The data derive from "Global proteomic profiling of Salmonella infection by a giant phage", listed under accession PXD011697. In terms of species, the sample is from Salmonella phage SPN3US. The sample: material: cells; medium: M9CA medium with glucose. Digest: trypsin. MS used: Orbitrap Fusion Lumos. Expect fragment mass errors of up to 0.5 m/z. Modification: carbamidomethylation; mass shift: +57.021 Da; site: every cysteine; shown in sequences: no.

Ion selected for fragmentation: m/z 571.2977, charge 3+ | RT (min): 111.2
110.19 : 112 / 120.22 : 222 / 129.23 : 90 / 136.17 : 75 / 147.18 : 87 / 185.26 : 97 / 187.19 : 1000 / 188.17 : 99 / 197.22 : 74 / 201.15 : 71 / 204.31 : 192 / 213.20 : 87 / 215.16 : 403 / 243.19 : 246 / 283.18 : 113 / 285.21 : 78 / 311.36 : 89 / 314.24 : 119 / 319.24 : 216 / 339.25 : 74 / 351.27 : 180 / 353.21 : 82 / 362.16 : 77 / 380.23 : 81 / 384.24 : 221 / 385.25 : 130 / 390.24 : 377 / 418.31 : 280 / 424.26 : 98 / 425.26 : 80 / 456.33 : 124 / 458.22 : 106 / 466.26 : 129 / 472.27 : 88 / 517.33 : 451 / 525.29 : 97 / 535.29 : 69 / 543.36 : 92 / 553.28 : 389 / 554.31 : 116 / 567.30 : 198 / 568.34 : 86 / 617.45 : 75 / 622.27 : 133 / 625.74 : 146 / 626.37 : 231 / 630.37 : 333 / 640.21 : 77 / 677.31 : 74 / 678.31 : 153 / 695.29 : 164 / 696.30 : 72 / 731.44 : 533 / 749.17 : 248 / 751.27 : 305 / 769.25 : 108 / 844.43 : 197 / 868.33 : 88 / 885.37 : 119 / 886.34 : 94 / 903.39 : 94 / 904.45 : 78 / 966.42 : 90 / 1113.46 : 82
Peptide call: [+42.0106]-AEFYSEVLTLVVDGK
Confidence: 60%
Competing matches: [+42.0106]-AEFYSEVLTIVVDGK, probability 30%
Precursor neutral mass: 1710.871 Da
Assigned peaks, assuming the first: 120.22 (F immonium); 129.23 (y1-H2O); 136.17 (Y immonium); 147.18 (y1); 187.19 (y2-NH3); 204.31 (y2); 215.16 (a2); 243.19 (b2); 319.24 (y3); 362.16 (a3); 390.24 (b3); 418.31 (y4); 472.27 (y9++); 517.33 (y5); 525.29 (a4); 535.29 (b4-H2O); 553.28 (b4); 554.31 (b4 13C); 622.27 (b5-H2O); 630.37 (y6); 640.21 (b5); 731.44 (y7); 751.27 (b6-H2O); 769.25 (b6); 844.43 (y8); 868.33 (b7)